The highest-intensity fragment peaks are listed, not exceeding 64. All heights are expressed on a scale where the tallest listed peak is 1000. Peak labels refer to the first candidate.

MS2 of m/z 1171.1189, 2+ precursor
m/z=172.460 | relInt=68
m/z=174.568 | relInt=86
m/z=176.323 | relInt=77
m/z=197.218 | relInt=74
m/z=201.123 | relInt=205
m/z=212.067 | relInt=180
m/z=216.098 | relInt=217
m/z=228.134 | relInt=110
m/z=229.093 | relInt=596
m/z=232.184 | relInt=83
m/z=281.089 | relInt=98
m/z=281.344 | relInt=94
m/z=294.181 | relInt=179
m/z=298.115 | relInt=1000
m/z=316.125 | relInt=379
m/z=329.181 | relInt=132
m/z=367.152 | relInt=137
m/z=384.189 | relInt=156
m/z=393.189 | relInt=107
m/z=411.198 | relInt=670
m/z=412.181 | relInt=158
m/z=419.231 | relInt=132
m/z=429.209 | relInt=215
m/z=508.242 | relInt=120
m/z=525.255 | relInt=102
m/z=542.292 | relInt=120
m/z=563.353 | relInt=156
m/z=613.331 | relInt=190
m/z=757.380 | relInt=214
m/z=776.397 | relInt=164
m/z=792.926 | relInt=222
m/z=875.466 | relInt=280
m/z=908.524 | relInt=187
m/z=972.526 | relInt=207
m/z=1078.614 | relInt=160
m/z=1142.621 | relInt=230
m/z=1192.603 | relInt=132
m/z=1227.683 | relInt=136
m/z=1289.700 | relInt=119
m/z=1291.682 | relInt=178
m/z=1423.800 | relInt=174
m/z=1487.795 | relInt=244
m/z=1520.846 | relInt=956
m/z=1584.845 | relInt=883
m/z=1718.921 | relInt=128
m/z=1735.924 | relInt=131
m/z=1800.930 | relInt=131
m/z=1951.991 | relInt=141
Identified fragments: 294.181 = y2 +FK; 563.353 = y5 +GLV; 972.526 = y8 +YVM(ox); 1142.621 = y10 +GI; 1289.700 = y11 +F; 1487.795 = y13 +PT; 1584.845 = y14 +P; 792.926 = y14²⁺; 229.093 = b2 +NN; 316.125 = b3 +S; 429.209 = b4 +L; 542.292 = b5 +L; 757.380 = b7 +NT; 908.524 = y8-CH4SO; 1423.800 = y13-CH4SO; 1520.846 = y14-CH4SO; 212.067 = b2-NH3; 298.115 = b3-H2O; 411.198 = b4-H2O; 412.181 = b4-NH3; 201.123 = int(SL); 216.098 = int(NT); 228.134 = int(LN); 329.181 = int(LNT); 419.231 = int(TFGI); 613.331 = int(PPTFGI)
Best hit: NNSLLNTPPTFGIYVM(ox)GLVFK
Chance of being right: 0.99
Alternatives: none in contention
PTMs: oxidation on M16
Calculated mass: 2340.2188 Da
Mass error: +1.9 ppm
Matched intensity: 74%
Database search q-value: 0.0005
Protein's organism: Drosophila melanogaster
Neutral mass: 2340.223 Da

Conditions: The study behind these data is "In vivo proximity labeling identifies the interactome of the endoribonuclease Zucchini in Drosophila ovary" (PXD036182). Sample origin: Drosophila melanogaster. Digestion protease: trypsin. Recorded with HCD fragmentation (instrument: Orbitrap Eclipse).